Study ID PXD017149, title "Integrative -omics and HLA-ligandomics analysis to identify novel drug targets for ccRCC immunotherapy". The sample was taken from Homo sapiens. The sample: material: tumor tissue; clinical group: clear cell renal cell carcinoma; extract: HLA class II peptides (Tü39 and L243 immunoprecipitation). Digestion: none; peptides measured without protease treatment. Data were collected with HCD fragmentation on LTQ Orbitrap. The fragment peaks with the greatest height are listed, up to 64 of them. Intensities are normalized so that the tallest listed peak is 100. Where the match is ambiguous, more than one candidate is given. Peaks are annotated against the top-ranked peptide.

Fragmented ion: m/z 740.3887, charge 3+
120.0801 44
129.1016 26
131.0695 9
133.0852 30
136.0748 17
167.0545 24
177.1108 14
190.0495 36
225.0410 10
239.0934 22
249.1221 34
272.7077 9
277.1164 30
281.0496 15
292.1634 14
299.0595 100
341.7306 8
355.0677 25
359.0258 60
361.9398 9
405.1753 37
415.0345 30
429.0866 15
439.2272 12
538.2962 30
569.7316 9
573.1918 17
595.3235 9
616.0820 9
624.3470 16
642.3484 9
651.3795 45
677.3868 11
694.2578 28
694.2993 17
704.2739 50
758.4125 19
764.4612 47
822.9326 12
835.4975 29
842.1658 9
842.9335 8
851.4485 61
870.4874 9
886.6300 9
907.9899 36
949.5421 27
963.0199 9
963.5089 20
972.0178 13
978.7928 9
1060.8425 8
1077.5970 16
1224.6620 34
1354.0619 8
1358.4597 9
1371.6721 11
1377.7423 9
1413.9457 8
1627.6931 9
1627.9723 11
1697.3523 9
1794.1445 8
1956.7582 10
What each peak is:
439.2272	y3
538.2962	y4
651.3795	y5
764.4612	y6
835.4975	y7
949.5421	y8
1077.5970	y9
1224.6620	y10
758.4125	y12 2+
822.9326	y13 2+
851.4485	y14 2+
907.9899	y15 2+
972.0178	y16 2+
277.1164	b2
405.1753	b3
842.9335	y14-NH3 2+
963.0199	y16-H2O 2+
963.5089	y16-NH3 2+
249.1221	a2
292.1634	YK internal
120.0801	imm. F
136.0748	imm. Y
Assignment: FEQLGEYKFQNALLVRYT
Certainty: confident, 99%
PTMs: none | Elemental formula: C104H155N25O29 | Theoretical neutral mass: 2218.1423 Da | Precursor error: +0.9 ppm | Share of listed intensity explained: 44% | Bond coverage: 13 of 17 | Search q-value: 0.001